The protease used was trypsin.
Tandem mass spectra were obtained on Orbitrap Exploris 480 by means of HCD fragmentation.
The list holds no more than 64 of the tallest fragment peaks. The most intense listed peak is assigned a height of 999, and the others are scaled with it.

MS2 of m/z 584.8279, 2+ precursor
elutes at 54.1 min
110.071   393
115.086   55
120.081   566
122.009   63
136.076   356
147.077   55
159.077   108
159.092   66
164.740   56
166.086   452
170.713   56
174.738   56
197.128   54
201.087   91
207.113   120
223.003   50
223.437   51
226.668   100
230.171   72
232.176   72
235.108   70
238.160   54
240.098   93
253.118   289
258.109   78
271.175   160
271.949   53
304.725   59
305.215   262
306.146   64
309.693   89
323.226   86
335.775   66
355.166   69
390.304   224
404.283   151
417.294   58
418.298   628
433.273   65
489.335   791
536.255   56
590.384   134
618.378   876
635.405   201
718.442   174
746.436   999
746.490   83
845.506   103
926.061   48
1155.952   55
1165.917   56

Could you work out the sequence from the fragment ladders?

The precursor at m/z 584.8279 with charge 2+ has a neutral mass of 1167.641 Da.

The b series goes from the N-terminus, and its starting value is a proton (1.007):
b1 418.298: +417.291 = L/I with the terminal +304.21
b2 489.335: +71.037 = A
b3 618.378: +129.043 = E
b4 746.436: +128.058 = Q
b5 845.506: +99.070 = V
From the last b ion up to MH+ less water: 305.13 = an open gap

Together the steps give [TMTpro]-LAEQV<305.13>, with each open stretch written as its mass. Any L could be I.

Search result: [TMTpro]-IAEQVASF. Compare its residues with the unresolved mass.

305.13: ASF, 305.138 by calculation
The peptide's calculated mass is 1167.646 Da.

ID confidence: 0.99
Fragment ions: 120.081 = imm. F, 159.077 = internal AS, 166.086 = y1, 201.087 = internal AE, 235.108 = y2-H2O, 240.098 = internal EQ-H2O, 253.118 = y2, 258.109 = internal EQ, 305.215 = tag ion, 306.146 = y3-H2O, 390.304 = a1, 418.298 = b1, 489.335 = b2, 590.384 = a3, 618.378 = b3, 718.442 = a4, 746.436 = b4, 845.506 = b5